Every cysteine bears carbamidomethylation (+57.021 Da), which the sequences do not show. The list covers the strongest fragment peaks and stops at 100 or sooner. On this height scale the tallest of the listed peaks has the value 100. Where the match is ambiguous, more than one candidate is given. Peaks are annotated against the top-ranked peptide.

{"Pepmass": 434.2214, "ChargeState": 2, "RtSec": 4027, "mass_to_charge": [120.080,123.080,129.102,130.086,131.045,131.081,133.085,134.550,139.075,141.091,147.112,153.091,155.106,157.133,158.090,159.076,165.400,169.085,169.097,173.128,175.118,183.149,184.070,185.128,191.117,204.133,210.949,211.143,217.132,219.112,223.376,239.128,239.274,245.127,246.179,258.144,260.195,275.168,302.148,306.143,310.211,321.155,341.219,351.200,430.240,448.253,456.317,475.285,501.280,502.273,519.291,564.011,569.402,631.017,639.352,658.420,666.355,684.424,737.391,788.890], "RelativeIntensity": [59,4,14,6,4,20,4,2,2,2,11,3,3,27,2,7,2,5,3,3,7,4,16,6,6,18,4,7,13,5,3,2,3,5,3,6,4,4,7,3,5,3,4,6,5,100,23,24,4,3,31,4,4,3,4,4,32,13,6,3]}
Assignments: 120.080: imm(F), 129.102: y1-18, 130.086: y1-17, 131.045: b1, 147.112: y1, 169.097: int(AP), 184.070: b2-18, 191.117: int(AF-28), 204.133: y2, 217.132: int(PF-28), 219.112: int(AF), 245.127: int(PF), 302.148: int(PFG), 321.155: a3, 351.200: y3, 430.240: y4-18, 448.253: y4, 519.291: y5, 666.355: y6, 737.391: y7
Proposed peptide: (+43.01)-SAFAPFGK (very high)
Modifications: carbamylation on the N-terminus; Formula: C41H58N10O11; Calculated monoisotopic mass: 866.4287 Da; Mass error: -0.5 ppm; Bonds covered: 7 of 7; Protein match: Nucleolysin TIAR (TIAL1, Q01085); Taxon: Homo sapiens; Observed mass: 866.428 Da; Order not shown by the fragments: none

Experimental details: Taxonomy: Homo sapiens. Digestion was done with trypsin. Fragmentation technique: HCD.